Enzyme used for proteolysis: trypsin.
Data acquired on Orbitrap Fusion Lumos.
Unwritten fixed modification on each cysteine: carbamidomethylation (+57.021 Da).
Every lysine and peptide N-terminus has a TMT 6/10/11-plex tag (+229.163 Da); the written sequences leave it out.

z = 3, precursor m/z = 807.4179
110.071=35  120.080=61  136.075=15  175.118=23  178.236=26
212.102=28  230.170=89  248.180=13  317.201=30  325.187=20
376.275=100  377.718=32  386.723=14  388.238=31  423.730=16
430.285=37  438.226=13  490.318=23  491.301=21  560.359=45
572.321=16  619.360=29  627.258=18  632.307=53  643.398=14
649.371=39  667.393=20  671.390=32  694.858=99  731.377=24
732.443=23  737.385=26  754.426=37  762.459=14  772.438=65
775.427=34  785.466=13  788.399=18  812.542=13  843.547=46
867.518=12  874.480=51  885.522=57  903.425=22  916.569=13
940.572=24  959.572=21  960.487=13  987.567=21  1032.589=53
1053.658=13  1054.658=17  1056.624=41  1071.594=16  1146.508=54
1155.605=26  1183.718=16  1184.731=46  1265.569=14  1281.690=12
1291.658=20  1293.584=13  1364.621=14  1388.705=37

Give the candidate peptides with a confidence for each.
DATN[Deamidated]VGDEGGFAPNILENK [95%]

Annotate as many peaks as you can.
- imm F, 120.080
- intact tag, 230.170
- a1, 317.201
- int PNI, 325.187
- y1, 376.275
- a2, 388.238
- y2, 490.318
- y3, 619.360
- b4, 632.307
- b5, 731.377
- y4, 732.443
- b6, 788.399
- b7, 903.425
- y6, 959.572
- y7, 1056.624
- b10, 1146.508
- b11, 1293.584
- b12, 1364.621

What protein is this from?
phosphopyruvate hydratase (ENO1, A0ABI8AHC4), residues 203 to 221.

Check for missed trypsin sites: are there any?
None present.

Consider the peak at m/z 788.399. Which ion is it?
The ion b6 gives the peak at m/z 788.399; it corresponds to the first 6 residues (DATNVG), charge 1+.

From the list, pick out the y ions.
y1, y2, y3, y4, y6 and y7.